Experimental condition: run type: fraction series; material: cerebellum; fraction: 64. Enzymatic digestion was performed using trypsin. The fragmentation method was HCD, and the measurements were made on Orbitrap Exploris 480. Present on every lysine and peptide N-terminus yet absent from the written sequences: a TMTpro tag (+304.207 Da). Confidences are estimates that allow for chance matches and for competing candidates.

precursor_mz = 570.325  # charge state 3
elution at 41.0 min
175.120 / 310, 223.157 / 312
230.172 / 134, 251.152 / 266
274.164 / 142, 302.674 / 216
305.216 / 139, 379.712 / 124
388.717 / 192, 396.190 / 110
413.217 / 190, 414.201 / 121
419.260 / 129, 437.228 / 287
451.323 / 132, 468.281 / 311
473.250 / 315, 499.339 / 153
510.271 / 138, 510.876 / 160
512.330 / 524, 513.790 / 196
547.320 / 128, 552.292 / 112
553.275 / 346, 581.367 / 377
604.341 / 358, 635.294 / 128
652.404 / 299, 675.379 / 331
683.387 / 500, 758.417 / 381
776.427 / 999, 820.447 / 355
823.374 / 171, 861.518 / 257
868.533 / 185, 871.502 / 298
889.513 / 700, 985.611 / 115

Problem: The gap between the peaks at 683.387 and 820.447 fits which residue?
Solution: Observed 137.060, residue mass 137.059, matched to histidine (H).

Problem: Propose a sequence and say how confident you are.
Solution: NQGATIHLPPSNR [secure, 99%]

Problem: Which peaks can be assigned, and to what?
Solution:
| m/z | ion |
|---|---|
| 175.120 | y1 |
| 223.157 | int IH-CO |
| 251.152 | int IH |
| 305.216 | intact tag |
| 396.190 | int PPSN |
| 419.260 | b1 |
| 473.250 | y4 |
| 513.790 | b7^2 |
| 547.320 | b2 |
| 552.292 | y5-H2O |
| 553.275 | y5-NH3 |
| 604.341 | b3 |
| 675.379 | b4 |
| 683.387 | y6 |
| 758.417 | b5-H2O |
| 776.427 | b5 |
| 820.447 | y7 |
| 861.518 | a6 |
| 871.502 | b6-H2O |
| 889.513 | b6 |

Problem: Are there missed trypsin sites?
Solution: Zero.

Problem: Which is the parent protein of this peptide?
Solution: Cytoplasmic FMR1-interacting protein 1 (Cyfip1, Q7TMB8), residues 733 to 745.

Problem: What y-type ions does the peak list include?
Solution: y1, y4, y6 and y7.

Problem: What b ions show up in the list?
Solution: b1, b2, b3, b4, b5, b6 and b7.